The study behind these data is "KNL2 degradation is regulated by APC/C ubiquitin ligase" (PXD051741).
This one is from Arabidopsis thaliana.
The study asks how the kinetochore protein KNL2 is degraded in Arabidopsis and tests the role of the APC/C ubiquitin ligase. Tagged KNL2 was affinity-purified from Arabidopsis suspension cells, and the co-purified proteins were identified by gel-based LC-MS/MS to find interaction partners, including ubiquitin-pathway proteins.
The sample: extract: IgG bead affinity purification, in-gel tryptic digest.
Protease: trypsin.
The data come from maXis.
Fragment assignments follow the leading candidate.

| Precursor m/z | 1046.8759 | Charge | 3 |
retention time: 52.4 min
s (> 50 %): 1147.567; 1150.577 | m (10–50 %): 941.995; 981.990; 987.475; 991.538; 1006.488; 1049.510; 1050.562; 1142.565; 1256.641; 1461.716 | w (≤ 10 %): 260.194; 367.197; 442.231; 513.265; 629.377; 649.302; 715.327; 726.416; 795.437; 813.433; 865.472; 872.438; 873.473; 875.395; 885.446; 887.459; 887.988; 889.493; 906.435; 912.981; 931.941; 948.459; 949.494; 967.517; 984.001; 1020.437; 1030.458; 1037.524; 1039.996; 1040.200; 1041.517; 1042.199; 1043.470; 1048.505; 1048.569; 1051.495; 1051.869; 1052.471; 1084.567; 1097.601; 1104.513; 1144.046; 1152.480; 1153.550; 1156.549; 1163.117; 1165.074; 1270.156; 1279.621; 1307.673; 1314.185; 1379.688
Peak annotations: {"y2 +LK": 260.194, "y9": 873.473, "y19^2+": 941.995, "y20^2+ +V": 991.538, "y22^2+ +VI": 1097.601, "y25^2+ +ESE": 1270.156, "b4": 442.231, "b5 +A": 513.265, "b12": 1256.641, "b19^2+": 984.001, "y11-H2O": 1041.517}
Possible sequences: {"LDNVASESEVIVPGIDKEAIADNSQAAAALK": 0.90}
Chemical formula: C134H224N36O50
Theoretical neutral mass: 3137.6092 Da
Explained intensity: 14%
Cleavages seen: 9 of 30
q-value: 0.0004
Observed mass: 3137.606 Da
Stretches of unproven order: L1-V4, E7-E9, V10-I11, P13-A19, I20-D22, N23-A29, L30-K31